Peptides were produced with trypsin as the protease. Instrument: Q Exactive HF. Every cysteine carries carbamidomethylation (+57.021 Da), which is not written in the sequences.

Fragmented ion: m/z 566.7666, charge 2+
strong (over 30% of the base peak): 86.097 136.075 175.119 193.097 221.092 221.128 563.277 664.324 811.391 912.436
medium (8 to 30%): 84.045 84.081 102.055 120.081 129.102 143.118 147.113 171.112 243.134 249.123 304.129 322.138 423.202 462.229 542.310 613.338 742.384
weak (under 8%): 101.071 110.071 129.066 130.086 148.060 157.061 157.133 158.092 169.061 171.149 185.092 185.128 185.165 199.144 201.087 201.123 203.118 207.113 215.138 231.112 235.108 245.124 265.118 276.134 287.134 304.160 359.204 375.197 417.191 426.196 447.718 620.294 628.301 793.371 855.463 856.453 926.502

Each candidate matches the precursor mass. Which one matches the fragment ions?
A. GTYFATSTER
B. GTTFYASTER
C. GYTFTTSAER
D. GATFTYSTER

C: GYTFTTSAER.

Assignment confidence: 99%
Ion assignments: 84.045 -> imm E-H2O | 102.055 -> imm E | 120.081 -> imm F | 136.075 -> imm Y | 158.092 -> y1-NH3 | 175.119 -> y1 | 193.097 -> a2 | 201.087 -> internal AE | 221.092 -> b2 | 221.128 -> internal TF-CO | 231.112 -> internal TF-H2O | 249.123 -> internal TF | 265.118 -> internal YT | 287.134 -> y2-NH3 | 304.129 -> b3-H2O | 304.160 -> y2 | 322.138 -> b3 | 375.197 -> y3 | 447.718 -> y8-H2O 2+ | 462.229 -> y4 | 563.277 -> y5 | 664.324 -> y6 | 811.391 -> y7 | 912.436 -> y8